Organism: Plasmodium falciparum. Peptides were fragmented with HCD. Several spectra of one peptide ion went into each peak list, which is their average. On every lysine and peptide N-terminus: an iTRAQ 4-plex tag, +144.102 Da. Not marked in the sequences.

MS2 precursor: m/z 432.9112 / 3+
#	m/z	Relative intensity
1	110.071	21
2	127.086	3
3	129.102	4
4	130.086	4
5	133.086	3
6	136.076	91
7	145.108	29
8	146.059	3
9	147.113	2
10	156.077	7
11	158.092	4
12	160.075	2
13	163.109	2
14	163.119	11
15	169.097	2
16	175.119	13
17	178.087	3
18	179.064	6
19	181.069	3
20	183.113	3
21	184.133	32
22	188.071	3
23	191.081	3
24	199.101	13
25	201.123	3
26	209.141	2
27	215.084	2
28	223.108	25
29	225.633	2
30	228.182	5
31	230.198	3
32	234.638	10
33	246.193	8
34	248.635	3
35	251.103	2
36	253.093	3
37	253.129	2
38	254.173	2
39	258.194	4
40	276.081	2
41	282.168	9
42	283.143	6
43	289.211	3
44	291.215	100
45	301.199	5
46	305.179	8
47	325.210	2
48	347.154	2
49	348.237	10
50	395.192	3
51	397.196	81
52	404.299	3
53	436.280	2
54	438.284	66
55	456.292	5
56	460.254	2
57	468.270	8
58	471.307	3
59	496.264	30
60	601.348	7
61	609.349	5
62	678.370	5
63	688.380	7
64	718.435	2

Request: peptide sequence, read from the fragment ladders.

The precursor has m/z 432.9112 and charge 3+, which gives a neutral mass of 1295.712 Da.

Reading the y ions from the C-terminus, with water plus a proton (19.018) as the start:
y1 291.215: +272.197 = K(+144.10)
y2 438.284: +147.069 = F
y3 601.348: +163.064 = Y
y4 688.380: +87.032 = S
From the final y ion to the full peptide (MH+): 608.34 = a gap (residues unknown)

b series, N-terminal residue first, counted from a proton (1.007):
b1 282.168: +281.161 = H with the terminal +144.10
b2 397.196: +115.028 = D
b3 496.264: +99.068 = V
b4 609.349: +113.085 = L/I

The match is HDVLSYFK (calculated mass 1295.712 Da). The steps do not tell L from I, so the letters chosen there are not shown by the ladders.

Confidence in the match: 99%
Peak identities: [(110.071, "imm(H)"), (136.076, "imm(Y)"), (145.108, "cleaved tag"), (183.113, "LS-H2O internal"), (199.101, "b2++"), (201.123, "LS internal"), (223.108, "SY-CO internal"), (248.635, "b3++"), (251.103, "SY internal"), (254.173, "a1+"), (282.168, "b1+"), (291.215, "y1+"), (305.179, "b4++"), (397.196, "b2+"), (438.284, "y2+"), (468.270, "a3+"), (496.264, "b3+"), (601.348, "y3+"), (609.349, "b4+"), (678.370, "b5-H2O+"), (688.380, "y4+")]